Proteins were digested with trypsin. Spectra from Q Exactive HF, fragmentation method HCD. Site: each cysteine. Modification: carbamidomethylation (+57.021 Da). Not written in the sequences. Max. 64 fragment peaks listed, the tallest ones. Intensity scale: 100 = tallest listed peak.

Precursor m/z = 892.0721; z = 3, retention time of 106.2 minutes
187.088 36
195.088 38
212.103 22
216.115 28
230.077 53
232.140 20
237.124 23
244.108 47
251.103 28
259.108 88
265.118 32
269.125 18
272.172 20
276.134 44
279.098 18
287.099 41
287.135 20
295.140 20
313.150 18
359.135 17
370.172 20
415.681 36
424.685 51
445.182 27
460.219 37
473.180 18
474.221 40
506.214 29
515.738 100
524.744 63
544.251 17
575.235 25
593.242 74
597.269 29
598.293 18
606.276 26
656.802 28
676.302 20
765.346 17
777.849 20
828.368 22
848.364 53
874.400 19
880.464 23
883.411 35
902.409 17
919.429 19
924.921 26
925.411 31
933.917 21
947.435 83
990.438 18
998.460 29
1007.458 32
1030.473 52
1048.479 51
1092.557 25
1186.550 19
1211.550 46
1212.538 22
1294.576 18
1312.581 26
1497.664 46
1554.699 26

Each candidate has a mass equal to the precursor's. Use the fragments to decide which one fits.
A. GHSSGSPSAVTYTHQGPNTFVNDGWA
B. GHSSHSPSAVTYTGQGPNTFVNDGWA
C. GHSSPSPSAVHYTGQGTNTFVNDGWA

Select B (GHSSHSPSAVTYTGQGPNTFVNDGWA).

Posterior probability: 0.99
Labelled peaks: 195.088 (b2), 212.103 (int PN), 216.115 (int GW-CO), 230.077 (int ND), 237.124 (int TY-CO), 244.108 (int GW), 265.118 (int TY), 269.125 (int GPN), 276.134 (y2), 287.099 (int NDG), 287.135 (int TGQ), 295.140 (int PNT-H2O), 313.150 (int PNT), 359.135 (int DGW), 370.172 (int GPNT), 415.681 (b9-H2O(2+)), 424.685 (b9(2+)), 460.219 (int PNTF), 473.180 (int NDGW), 474.221 (b10(2+)), 506.214 (b5), 515.738 (b11-H2O(2+)), 524.744 (b11(2+)), 575.235 (b6-H2O), 593.242 (b6), 597.269 (b12-H2O(2+)), 606.276 (b12(2+)), 656.802 (b13(2+)), 676.302 (b14-H2O(2+)), 777.849 (b16(2+)), 848.364 (b9), 874.400 (b18-H2O(2+)), 883.411 (b18(2+)), 924.921 (b19-H2O(2+)), 925.411 (b19-NH3(2+)), 933.917 (b19(2+)), 947.435 (b10), 998.460 (b20-H2O(2+)), 1007.458 (b20(2+)), 1030.473 (b11-H2O), 1048.479 (b11), 1211.550 (b12), 1294.576 (b13-H2O), 1312.581 (b13), 1497.664 (b15), 1554.699 (b16)